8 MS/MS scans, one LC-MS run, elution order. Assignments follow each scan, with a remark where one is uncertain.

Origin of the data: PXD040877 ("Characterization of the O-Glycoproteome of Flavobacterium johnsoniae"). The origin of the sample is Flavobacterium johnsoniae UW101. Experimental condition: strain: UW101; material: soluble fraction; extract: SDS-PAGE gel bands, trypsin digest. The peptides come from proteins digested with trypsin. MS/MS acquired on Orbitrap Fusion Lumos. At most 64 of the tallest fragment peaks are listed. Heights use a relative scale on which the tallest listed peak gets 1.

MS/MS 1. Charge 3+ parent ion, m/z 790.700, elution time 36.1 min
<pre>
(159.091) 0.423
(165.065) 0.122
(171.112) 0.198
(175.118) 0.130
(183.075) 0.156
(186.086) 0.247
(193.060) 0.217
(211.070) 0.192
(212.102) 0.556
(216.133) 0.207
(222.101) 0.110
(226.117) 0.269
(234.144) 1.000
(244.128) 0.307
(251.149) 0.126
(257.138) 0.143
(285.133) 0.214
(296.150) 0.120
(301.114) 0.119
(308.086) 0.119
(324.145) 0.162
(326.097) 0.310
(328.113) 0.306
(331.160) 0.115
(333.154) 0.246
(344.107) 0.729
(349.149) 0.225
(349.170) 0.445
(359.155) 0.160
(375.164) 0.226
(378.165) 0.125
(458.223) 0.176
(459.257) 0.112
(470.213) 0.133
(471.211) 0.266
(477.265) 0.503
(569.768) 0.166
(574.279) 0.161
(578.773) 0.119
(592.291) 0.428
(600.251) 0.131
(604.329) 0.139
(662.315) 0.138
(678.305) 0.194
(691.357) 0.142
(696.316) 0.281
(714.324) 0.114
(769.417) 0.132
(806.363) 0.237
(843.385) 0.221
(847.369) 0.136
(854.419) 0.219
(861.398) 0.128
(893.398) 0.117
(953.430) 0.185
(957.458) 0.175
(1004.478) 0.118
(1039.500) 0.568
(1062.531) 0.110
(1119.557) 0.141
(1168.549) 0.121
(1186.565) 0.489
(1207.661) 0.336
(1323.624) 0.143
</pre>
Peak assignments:
234.144	y(2)
349.170	y(3)
477.265	y(4)
592.291	y(5)
691.357	y(6)
854.419	y(7)
1039.500	y(9)
1186.565	y(10)
1323.624	y(11)
662.315	y(11)²⁺
957.458	y(15)²⁺
344.107	b(3)
714.324	b(6)
861.398	b(7)
216.133	y(2)-H2O
331.160	y(3)-H2O
459.257	y(4)-H2O
574.279	y(5)-H2O
1168.549	y(10)-H2O
211.070	b(2)-H2O
326.097	b(3)-H2O
696.316	b(6)-H2O
843.385	b(7)-H2O
186.086	GQ internal
244.128	DK internal
257.138	HF-CO internal
285.133	HF internal
296.150	WH-CO internal
324.145	WH internal
333.154	FGQ internal
349.149	GQY internal
359.155	DKD internal
378.165	YVD internal
458.223	VDKD internal
470.213	HFGQ internal
471.211	FWH internal
600.251	EFWH internal
159.091	imm(W)
Best hit: (ac)-EGDLKEFWHFGQYVDKDSK 80%; else another sequence or form 20%

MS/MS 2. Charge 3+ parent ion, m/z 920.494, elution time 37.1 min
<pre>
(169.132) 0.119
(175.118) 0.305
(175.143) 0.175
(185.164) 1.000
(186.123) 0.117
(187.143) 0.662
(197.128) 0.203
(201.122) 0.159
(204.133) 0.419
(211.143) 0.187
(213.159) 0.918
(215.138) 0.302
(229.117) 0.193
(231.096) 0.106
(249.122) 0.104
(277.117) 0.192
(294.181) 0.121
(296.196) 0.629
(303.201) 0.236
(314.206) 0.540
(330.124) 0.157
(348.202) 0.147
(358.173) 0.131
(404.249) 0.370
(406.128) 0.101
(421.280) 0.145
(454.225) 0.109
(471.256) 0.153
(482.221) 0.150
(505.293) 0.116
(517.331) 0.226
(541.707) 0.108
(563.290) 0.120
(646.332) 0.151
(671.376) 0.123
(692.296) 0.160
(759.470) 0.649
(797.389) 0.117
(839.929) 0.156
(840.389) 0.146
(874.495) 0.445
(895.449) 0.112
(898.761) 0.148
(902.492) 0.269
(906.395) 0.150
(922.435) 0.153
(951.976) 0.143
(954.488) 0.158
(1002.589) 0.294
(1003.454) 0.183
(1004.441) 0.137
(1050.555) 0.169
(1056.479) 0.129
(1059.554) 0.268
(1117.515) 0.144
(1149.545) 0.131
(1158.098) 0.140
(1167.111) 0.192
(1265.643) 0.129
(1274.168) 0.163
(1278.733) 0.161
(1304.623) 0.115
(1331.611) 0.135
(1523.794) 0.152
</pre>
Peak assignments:
204.133	y(2)
303.201	y(3)
404.249	y(4)
517.331	y(5)
759.470	y(7)
874.495	y(8)
1002.589	y(9)
1278.733	y(11)
954.488	y(16)²⁺
1059.554	y(18)²⁺
1167.111	y(21)²⁺
1274.168	y(23)²⁺
213.159	b(2)
314.206	b(3)
186.123	y(2)-H2O
1050.555	y(18)-H2O²⁺
1158.098	y(21)-H2O²⁺
296.196	b(3)-H2O
185.164	a(2)
187.143	LT-CO internal
197.128	LT-H2O internal
201.122	TV internal
211.143	PL internal
215.138	LT internal
249.122	TF internal
277.117	FE internal
348.202	PLH internal
358.173	KN(deam)N internal
471.256	IKN(deam)N internal
Best hit: VLTIGGTPLHTFEDYIKN(deam)NKLTVGK 80%; else VLTIGGTPLHTFEDYIKNN(deam)KLTVGK 10%
Species: Flavobacterium johnsoniae

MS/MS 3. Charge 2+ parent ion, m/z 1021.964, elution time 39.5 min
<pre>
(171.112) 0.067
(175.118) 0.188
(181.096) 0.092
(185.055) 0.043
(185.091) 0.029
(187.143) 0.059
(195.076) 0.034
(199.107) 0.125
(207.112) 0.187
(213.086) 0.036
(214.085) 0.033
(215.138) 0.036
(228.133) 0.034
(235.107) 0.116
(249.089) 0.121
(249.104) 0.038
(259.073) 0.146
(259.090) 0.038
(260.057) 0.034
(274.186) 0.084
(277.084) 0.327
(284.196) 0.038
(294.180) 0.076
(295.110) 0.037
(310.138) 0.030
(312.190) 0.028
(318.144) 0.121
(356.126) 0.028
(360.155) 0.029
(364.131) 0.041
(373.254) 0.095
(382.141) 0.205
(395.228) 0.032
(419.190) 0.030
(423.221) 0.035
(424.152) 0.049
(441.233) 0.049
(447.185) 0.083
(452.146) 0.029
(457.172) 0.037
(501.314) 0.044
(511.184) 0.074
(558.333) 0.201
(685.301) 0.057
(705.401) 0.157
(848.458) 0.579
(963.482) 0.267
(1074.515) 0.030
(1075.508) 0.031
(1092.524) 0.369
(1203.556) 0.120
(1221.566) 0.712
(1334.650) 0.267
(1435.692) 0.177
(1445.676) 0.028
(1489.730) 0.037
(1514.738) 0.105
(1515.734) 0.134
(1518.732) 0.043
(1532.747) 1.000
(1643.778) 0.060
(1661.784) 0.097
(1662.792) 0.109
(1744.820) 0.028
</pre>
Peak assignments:
175.118	y(1)
274.186	y(2)
373.254	y(3)
501.314	y(4)
558.333	y(5)
705.401	y(6)
848.458	y(7)
963.482	y(8)
1092.524	y(9)
1221.566	y(10)
1334.650	y(11)
1435.692	y(12)
1532.747	y(13)
1661.784	y(14)
235.107	b(2)
382.141	b(3)
511.184	b(4)
1074.515	y(9)-H2O
1075.508	y(9)-NH3
1203.556	y(10)-H2O
1514.738	y(13)-H2O
1515.734	y(13)-NH3
1643.778	y(14)-H2O
1744.820	y(15)-CH4SO
318.144	b(3)-CH4SO
364.131	b(3)-H2O
447.185	b(4)-CH4SO
207.112	a(2)
171.112	PT-CO internal
181.096	PT-H2O internal
187.143	TI-CO internal
199.107	PT internal
215.138	TI internal
228.133	QV internal
249.089	M(ox)E-CO internal
259.073	M(ox)E-H2O internal
259.090	EE internal
277.084	M(ox)E internal
294.180	PTI-H2O internal
295.110	FM(ox) internal
312.190	PTI internal
424.152	FM(ox)E internal
441.233	EPTI internal
685.301	PTIEED internal
1662.792	y(14) iso1
Best hit: SFM(ox)EPTIEEDE(me)FGQVVR 90%
Modifications: oxidation on M3 and methylation on E11
Calculated mass: 2041.9303 Da
Species: Flavobacterium johnsoniae

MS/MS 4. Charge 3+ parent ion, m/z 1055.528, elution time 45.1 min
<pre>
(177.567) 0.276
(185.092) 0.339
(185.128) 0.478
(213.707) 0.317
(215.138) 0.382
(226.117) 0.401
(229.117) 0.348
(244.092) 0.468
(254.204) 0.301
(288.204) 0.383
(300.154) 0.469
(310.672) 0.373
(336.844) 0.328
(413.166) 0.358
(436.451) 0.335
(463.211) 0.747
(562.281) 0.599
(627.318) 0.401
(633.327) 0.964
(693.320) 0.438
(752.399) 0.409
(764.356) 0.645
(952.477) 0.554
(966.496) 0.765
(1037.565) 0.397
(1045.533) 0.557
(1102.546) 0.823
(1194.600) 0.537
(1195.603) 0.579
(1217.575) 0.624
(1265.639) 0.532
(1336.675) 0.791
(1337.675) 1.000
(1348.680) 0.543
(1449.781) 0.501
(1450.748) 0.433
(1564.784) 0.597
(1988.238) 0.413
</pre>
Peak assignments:
463.211	y(4)
562.281	y(5)
693.320	y(6)
764.356	y(7)
1045.533	y(10)
1102.546	y(11)
1217.575	y(12)
185.128	b(2)
752.399	b(7)
966.496	b(9)
1194.600	b(11)
1265.639	b(12)
633.327	b(12)²⁺
1336.675	b(13)
1564.784	b(15)
226.117	GPA internal
229.117	VE internal
244.092	DQ internal
300.154	VEA internal
1195.603	b(11) iso1
1337.675	b(13) iso1
Best hit: IAGRPEQAE(me)VEAAIDQAIADGPALAMVNSDK 45%; else IAGRPEQAEVE(me)AAIDQAIADGPALAMVNSDK 40%; else another sequence or form 15%
Species: Flavobacterium johnsoniae

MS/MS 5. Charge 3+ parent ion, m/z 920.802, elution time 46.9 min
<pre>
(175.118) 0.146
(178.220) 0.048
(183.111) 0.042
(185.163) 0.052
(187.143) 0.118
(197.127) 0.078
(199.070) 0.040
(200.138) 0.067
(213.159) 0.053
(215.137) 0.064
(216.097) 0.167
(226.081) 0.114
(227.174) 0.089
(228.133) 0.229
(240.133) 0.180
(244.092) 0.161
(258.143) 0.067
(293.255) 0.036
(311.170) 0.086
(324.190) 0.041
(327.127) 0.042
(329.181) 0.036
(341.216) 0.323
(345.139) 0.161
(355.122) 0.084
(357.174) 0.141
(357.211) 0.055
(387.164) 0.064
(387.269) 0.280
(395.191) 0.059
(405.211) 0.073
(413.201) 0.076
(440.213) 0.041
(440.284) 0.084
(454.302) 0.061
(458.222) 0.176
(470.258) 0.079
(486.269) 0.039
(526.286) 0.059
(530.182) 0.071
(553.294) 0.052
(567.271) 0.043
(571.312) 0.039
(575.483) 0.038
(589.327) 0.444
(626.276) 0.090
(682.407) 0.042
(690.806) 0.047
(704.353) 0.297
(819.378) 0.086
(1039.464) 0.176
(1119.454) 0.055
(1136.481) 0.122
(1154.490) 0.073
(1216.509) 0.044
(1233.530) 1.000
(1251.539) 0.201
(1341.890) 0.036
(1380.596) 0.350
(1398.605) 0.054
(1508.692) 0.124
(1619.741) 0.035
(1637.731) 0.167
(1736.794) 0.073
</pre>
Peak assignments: no assignments
Best hit: unknown

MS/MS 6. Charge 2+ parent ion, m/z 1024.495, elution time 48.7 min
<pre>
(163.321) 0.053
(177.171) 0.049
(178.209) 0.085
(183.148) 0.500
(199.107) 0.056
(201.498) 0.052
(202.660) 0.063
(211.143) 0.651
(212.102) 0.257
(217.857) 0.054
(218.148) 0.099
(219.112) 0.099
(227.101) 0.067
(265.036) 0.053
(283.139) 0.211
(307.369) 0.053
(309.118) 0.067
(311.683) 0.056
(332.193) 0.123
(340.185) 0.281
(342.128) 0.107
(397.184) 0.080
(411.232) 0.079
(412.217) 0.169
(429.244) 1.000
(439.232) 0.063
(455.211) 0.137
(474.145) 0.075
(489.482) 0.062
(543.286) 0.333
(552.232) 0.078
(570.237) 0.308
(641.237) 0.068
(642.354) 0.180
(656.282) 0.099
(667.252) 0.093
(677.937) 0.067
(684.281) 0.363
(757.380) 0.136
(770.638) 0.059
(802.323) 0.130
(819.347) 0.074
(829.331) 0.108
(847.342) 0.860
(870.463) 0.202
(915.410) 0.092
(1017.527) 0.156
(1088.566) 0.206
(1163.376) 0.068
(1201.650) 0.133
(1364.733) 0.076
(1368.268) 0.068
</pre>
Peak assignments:
218.148	y(2)
332.193	y(3)
429.244	y(4)
543.286	y(5)
642.354	y(6)
757.380	y(7)
870.463	y(8)
1017.527	y(9)
1088.566	y(10)
1201.650	y(11)
211.143	b(2)
340.185	b(3)
455.211	b(4)
570.237	b(5)
684.281	b(6)
847.342	b(7)
411.232	y(4)-H2O
412.217	y(4)-NH3
552.232	b(5)-H2O
667.252	b(6)-NH3
829.331	b(7)-H2O
183.148	a(2)
656.282	a(6)
819.347	a(7)
212.102	NP internal
219.112	AF internal
283.139	PNA internal
397.184	NPNA internal
474.145	EDDN internal
Best hit: (+26)-IAEDDNYLAFLDVNPNAK 90%
Modifications: an acetaldehyde adduct on the N-terminus
Calculated mass: 2046.9898 Da
Species: Flavobacterium johnsoniae

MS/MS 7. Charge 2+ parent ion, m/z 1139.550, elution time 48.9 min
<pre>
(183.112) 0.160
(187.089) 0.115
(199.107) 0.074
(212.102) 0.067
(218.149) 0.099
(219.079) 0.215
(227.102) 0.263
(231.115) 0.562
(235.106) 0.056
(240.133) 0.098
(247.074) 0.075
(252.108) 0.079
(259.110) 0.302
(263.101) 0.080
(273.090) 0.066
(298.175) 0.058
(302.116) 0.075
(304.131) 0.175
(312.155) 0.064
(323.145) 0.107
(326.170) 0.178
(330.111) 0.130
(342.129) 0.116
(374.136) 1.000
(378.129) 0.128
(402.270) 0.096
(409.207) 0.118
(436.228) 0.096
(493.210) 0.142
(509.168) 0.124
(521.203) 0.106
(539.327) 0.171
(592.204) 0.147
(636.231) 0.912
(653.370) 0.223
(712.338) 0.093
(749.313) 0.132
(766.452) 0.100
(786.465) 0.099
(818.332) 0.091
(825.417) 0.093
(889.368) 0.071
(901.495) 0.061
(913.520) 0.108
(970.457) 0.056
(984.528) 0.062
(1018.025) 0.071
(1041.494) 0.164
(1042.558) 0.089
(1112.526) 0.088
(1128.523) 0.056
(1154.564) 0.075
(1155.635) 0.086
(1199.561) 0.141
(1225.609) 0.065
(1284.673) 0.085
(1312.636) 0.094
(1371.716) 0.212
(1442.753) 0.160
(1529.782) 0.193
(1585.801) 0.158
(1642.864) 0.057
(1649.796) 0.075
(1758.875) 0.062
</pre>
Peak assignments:
218.149	y(2)
402.270	y(4)
539.327	y(5)
653.370	y(6)
766.452	y(7)
913.520	y(8)
1042.558	y(9)
1155.635	y(10)
1284.673	y(11)
1371.716	y(12)
1442.753	y(13)
1529.782	y(14)
1642.864	y(15)
259.110	b(2)
374.136	b(3)
521.203	b(4)
636.231	b(5)
749.313	b(6)
818.332	b(7)-H2O
889.368	b(8)-H2O
231.115	a(2)
493.210	a(4)
219.079	MD-CO internal
235.106	DF-CO internal
247.074	MD internal
252.108	NH internal
263.101	DF internal
323.145	NHA internal
378.129	DFD internal
436.228	INHA internal
509.168	MDFD internal
Best hit: (+26)-TMDFDLSASELEFINHAIAK 90%
Modifications: an acetaldehyde adduct on the N-terminus
Calculated mass: 2277.0987 Da
Species: Flavobacterium johnsoniae

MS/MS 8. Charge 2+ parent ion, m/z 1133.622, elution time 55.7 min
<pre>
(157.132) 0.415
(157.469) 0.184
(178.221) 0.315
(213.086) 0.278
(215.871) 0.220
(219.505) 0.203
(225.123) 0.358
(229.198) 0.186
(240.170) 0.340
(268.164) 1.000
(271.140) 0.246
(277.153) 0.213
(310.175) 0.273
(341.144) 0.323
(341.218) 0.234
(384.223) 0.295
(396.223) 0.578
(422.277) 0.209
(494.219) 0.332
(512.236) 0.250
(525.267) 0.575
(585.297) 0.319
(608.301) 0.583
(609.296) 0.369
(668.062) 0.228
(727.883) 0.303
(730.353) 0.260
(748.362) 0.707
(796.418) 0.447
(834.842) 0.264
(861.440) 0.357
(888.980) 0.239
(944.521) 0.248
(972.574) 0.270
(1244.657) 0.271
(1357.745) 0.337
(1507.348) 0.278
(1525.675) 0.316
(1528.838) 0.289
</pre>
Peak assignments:
310.175	y(2)
585.297	y(5)
748.362	y(6)
861.440	y(7)
1244.657	y(11)
1357.745	y(12)
268.164	b(2)
396.223	b(3)
525.267	b(4)
796.418	b(7)
608.301	b(5)-H2O
240.170	a(2)
271.140	GVN internal
277.153	IY internal
341.218	NLI internal
384.223	LGVN internal
Best hit: (+26)-LQQETLGILGVNLIYGAFYK 90%
Modifications: an acetaldehyde adduct on the N-terminus
Calculated mass: 2265.2409 Da
Species: Flavobacterium johnsoniae